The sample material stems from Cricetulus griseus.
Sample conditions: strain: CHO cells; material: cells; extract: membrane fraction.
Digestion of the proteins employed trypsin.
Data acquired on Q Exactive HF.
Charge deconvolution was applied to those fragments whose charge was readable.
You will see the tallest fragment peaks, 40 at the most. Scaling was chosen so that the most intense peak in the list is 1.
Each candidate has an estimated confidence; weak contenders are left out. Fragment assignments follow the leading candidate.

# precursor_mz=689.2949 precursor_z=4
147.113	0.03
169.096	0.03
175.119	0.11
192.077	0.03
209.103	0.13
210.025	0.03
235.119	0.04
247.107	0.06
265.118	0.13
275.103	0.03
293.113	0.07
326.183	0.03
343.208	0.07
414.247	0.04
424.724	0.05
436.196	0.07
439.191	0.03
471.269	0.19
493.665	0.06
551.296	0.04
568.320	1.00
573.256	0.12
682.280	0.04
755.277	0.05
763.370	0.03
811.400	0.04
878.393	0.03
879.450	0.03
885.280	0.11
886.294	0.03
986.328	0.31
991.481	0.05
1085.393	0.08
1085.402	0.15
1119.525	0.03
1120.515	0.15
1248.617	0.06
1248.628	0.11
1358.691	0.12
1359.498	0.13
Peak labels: 169.096 is internal-AP, 175.119 is y1, 209.103 is b2, 235.119 is internal-PH, 326.183 is y3-17, 343.208 is y3, 414.247 is y4, 439.191 is b4, 471.269 is y5, 551.296 is y6-17, 568.320 is y6, 755.277 is b7-18, 1085.402 is b20-17^2+
Candidate peptides:
#1 AHTESC(+57.02)SC(+57.02)SSQQSPHADNTTPGAPAR - 90%
Calculated mass: 2753.1518 Da | Matched intensity: 48% | Bonds covered: 7 of 25